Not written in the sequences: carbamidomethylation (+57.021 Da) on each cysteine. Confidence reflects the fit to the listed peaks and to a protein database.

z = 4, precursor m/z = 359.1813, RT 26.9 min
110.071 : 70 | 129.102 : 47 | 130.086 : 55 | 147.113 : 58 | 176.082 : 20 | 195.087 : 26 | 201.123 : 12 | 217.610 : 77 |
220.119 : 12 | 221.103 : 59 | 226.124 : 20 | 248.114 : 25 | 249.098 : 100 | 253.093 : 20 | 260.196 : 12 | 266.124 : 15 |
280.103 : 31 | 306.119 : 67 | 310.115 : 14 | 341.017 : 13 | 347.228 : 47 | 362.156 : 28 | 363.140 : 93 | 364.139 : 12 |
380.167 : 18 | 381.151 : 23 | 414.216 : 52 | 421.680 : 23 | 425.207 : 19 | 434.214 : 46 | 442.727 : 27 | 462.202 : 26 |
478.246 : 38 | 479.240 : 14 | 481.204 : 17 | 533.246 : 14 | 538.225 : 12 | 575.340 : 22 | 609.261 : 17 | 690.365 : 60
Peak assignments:
y1 147.113
y2 260.196
y3 347.228
y5 575.340
y6 690.365
y7++ 414.216
y8++ 442.727
y9++ 478.246
b2 266.124
b4 380.167
b5 479.240
y1-H2O 129.102
y1-NH3 130.086
y8-NH3++ 434.214
b2-H2O 248.114
b2-NH3 249.098
b3-NH3 306.119
b4-H2O 362.156
b4-NH3 363.140
b6-NH3 533.246
b9-NH3++ 421.680
HG internal 195.087
SL internal 201.123
HD internal 253.093
GHD internal 310.115
AGHD internal 381.151
HDLN(deam) internal 481.204
imm H 110.071
Candidate peptides:
#1 QHGGVAGHDLN(deam)SLK, probability 99%
PTMs: deamidation on N11
Elemental formula: C60H96N20O21
Theoretical neutral mass: 1432.7059 Da
Mass error: -6.8 ppm
From protein: Protein FAM200C (FAM200C, Q8IZ13)
Location: 54-67
Neutral mass: 1432.696 Da

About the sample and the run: Origin (species): Homo sapiens. Proteolysis was carried out with trypsin. The peptide ions were fragmented by HCD.